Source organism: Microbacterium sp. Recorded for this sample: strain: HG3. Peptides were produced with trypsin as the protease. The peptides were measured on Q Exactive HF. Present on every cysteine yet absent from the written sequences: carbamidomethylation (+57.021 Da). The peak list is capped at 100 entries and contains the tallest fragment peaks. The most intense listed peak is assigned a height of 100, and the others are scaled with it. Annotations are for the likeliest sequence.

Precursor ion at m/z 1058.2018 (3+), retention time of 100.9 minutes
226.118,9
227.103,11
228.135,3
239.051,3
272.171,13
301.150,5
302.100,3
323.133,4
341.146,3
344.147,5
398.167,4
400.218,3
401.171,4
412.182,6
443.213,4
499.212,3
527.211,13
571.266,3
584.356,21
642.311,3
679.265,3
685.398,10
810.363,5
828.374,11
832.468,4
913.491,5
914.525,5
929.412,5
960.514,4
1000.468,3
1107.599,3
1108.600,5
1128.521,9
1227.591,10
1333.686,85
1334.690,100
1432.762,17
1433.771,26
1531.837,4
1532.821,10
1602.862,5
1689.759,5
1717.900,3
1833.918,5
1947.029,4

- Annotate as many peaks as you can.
  272.171 y2; 584.356 y5; 685.398 y6; 832.468 y7; 960.514 y8; 1107.599 y9; 1333.686 y11; 1432.762 y12; 1531.837 y13; 1602.862 y14; 1717.900 y15; 341.146 b3; 398.167 b4; 527.211 b5; 828.374 b8; 929.412 b9; 1000.468 b10; 1128.521 b11; 1227.591 b12; 323.133 b3-H2O; 810.363 b8-H2O; 499.212 a5; 226.118 internal PQ; 227.103 internal PE; 228.135 internal QV; 301.150 internal TAQ; 302.100 internal DDA; 344.147 internal IDD; 400.218 internal TAQV; 412.182 internal PQGE; 443.213 internal VIDD; 1334.690 y11 M+1; 1433.771 y12 M+1

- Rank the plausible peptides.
  DPQGESTITAQVIDDAVVPEFQFTPSKPR
How sure: 99%

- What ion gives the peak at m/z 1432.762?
  Ion: y12. m/z: 1432.762. Corresponds to the last 12 residues (VPEFQFTPSKPR), charge 1+.